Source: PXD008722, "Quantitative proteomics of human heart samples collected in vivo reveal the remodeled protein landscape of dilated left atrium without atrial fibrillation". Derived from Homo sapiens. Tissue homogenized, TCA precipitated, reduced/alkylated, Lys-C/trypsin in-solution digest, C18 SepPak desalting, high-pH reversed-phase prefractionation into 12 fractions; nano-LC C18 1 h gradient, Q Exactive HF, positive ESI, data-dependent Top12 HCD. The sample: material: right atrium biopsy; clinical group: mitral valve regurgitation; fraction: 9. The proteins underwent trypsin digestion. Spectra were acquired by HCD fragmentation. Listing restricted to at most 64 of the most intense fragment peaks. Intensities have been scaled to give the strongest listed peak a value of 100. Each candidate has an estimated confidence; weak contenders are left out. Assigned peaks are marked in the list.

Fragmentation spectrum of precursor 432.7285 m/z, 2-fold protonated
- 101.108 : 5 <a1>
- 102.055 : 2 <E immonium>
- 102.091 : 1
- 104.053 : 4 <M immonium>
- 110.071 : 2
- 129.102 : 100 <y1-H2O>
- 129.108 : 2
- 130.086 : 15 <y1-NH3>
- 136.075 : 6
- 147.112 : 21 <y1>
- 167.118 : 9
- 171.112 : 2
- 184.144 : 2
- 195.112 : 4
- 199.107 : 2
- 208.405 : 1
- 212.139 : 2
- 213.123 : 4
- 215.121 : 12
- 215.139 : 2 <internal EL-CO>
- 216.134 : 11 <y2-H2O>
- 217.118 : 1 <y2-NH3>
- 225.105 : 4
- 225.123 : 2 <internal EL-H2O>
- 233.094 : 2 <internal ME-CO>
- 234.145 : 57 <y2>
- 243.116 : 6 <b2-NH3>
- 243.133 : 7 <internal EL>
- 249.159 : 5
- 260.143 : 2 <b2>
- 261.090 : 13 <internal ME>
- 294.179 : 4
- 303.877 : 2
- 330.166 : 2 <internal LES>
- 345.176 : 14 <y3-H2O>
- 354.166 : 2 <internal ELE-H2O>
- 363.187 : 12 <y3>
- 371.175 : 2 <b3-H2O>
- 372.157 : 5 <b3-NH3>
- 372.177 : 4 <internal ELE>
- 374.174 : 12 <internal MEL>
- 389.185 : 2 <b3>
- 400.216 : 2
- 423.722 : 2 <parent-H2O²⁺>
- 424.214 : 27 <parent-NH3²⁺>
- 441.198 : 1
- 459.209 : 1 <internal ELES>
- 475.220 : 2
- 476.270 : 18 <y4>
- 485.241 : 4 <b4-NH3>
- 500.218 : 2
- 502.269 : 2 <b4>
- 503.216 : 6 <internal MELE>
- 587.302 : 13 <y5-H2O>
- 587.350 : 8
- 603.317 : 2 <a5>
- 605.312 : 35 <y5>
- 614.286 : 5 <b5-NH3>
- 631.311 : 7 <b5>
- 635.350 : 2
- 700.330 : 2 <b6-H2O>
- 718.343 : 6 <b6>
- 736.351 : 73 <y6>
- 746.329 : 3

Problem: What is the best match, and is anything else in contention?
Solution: KMELESK, 99%